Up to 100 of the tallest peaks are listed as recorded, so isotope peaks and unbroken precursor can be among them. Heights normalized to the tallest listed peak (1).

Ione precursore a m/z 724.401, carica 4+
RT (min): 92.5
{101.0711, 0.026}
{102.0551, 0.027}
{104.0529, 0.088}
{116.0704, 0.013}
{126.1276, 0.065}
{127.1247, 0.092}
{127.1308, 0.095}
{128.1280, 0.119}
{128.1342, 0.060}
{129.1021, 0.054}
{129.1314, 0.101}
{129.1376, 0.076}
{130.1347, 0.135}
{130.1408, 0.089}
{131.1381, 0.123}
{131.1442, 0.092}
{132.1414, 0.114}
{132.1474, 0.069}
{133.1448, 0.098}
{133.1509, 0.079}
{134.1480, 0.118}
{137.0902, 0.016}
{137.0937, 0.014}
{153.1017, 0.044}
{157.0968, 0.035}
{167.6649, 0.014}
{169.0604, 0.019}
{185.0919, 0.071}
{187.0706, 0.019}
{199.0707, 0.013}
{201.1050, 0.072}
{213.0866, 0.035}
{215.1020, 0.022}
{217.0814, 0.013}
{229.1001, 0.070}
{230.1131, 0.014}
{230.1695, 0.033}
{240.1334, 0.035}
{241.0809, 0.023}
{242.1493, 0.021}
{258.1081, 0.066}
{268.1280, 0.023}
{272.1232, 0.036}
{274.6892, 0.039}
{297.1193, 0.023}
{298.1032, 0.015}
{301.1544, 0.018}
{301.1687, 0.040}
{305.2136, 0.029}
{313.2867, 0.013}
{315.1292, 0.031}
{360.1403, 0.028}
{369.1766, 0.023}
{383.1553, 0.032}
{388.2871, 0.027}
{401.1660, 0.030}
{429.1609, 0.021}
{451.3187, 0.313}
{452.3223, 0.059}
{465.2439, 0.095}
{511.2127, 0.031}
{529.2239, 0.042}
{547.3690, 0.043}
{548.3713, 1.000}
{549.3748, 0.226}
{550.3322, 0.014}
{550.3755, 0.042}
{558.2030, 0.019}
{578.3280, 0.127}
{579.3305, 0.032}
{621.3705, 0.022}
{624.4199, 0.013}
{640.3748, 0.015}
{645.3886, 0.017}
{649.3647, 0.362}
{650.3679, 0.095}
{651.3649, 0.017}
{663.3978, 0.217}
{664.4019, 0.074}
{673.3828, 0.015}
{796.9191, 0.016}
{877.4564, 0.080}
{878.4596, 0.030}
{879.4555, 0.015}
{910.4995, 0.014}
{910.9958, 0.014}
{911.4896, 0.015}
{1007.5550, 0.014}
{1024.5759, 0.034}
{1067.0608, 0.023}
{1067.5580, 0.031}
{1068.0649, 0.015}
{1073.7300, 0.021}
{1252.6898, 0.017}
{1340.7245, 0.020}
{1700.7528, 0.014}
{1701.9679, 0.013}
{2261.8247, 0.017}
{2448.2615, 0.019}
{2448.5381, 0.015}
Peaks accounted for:
451.3187: y1 +K(tmtpro)
548.3713: y2 +P
274.6892: y2++
663.3978: y3 +D
673.3828: y15+++
465.2439: b1 +(tmtpro)-C(cam)
578.3280: b2 +L
649.3647: b3 +A
877.4564: b5 +PM
796.9191: b11++
1067.0608: b16++
645.3886: y3-H2O
550.3322: a2
621.3705: a3
129.1021: internal GV-CO
157.0968: internal GV
169.0604: internal EG-H2O
185.0919: internal DP-CO
187.0706: internal EG
199.0707: internal SE-H2O
201.1050: internal PM-CO
213.0866: internal DP
215.1020: internal VD
217.0814: internal SE
229.1001: internal PM
230.1131: internal QE-CO
242.1493: internal LQ
258.1081: internal QE
272.1232: internal GVD
297.1193: internal QEG-H2O
315.1292: internal QEG
360.1403: internal PMM
369.1766: internal GVDP
401.1660: internal EGVD
101.0711: immonium Q
102.0551: immonium E
104.0529: immonium M
305.2136: tag ion
126.1276: reporter
127.1247: reporter
127.1308: reporter
128.1280: reporter
128.1342: reporter
129.1314: reporter
129.1376: reporter
130.1347: reporter
130.1408: reporter
131.1381: reporter
131.1442: reporter
132.1414: reporter
132.1474: reporter
133.1448: reporter
133.1509: reporter
134.1480: reporter
452.3223: y1 isotope
549.3748: y2 isotope
550.3755: y2 2nd isotope
579.3305: b2 isotope
650.3679: b3 isotope
664.4019: y3 isotope
878.4596: b5 isotope
879.4555: b5 2nd isotope
1067.5580: b16++ isotope
1068.0649: b16++ 2nd isotope
Leading candidate: (tmtpro)-C(cam)LAPMMSEVIRILQEGVDPK(tmtpro)
Confidence: probable
Competing matches: none close
Chemical formula: C114[13C]14H218N28[15N]4O36S3
Theoretical neutral mass: 2893.5725 Da
Bond coverage: 9 of 19
Protein's organism: Homo sapiens
Residues whose order the peaks leave open: P4-M5, M6-R11, I12-G16

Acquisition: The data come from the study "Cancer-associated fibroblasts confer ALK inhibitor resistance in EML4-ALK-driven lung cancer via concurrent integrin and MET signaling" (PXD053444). Species of origin: Homo sapiens. Enzymatic digestion was performed using trypsin. Instrument = Q Exactive; fragmentation = HCD.